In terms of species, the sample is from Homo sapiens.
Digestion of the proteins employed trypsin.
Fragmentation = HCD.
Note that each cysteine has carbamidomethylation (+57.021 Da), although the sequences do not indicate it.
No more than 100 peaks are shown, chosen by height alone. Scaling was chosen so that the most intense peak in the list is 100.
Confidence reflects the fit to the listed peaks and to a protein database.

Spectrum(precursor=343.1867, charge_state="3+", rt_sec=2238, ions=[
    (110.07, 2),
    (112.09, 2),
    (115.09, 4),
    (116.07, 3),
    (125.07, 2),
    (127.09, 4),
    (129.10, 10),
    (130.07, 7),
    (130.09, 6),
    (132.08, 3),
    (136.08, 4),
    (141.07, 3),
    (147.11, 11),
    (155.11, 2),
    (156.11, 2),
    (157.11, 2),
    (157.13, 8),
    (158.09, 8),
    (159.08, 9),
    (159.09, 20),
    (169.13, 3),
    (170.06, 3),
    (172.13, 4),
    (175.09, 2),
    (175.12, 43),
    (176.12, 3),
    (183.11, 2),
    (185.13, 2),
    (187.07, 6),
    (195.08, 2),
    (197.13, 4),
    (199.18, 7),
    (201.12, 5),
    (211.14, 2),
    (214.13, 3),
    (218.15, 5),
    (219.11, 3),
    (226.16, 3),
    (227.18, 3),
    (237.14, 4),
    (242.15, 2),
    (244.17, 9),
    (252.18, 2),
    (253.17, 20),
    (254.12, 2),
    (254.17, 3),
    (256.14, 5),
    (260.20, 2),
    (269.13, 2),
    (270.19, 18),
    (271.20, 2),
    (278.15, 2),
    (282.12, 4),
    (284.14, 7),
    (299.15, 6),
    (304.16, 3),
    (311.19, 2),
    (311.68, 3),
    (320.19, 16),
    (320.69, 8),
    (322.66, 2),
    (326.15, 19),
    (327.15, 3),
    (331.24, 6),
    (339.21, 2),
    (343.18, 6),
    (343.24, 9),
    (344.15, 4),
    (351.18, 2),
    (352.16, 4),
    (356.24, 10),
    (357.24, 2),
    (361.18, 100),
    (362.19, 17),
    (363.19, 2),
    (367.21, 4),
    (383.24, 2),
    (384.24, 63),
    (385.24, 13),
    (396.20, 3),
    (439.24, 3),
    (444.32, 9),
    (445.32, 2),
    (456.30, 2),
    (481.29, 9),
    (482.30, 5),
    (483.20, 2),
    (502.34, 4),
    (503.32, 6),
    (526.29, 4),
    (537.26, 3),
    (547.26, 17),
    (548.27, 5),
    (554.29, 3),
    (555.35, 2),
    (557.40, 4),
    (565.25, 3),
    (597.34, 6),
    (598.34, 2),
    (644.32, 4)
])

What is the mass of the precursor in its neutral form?
With 1.00728 as the proton mass, (m/z − 1.00728) × 3 = 1026.538 Da.

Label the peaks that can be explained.
112.09 -> imm R-NH3; 127.09 -> b2-NH3^2; 157.11 -> y1-H2O; 158.09 -> y1-NH3; 159.08 -> int(GE-CO); 159.09 -> imm W; 175.12 -> y1; 176.12 -> y1+i; 187.07 -> int(GE); 252.18 -> b2-H2O; 253.17 -> b2-NH3; 254.17 -> b2-NH3+i; 256.14 -> int(PW-CO); 270.19 -> b2; 271.20 -> b2+i; 284.14 -> int(PW); 304.16 -> y2; 322.66 -> y5^2; 343.18 -> y3-H2O; 356.24 -> a3; 357.24 -> a3+i; 361.18 -> y3; 362.19 -> y3+i; 363.19 -> y3+2i; 367.21 -> b3-NH3; 384.24 -> b3; 385.24 -> b3+i; 481.29 -> b4; 547.26 -> y4; 548.27 -> y4+i; 554.29 -> int(RNPW); 644.32 -> y5

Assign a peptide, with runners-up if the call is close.
LRNPWGER
Certainty: high
Alternatives: nothing close

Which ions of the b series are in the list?
b2, b3 and b4.

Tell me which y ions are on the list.
y1, y2, y3, y4 and y5.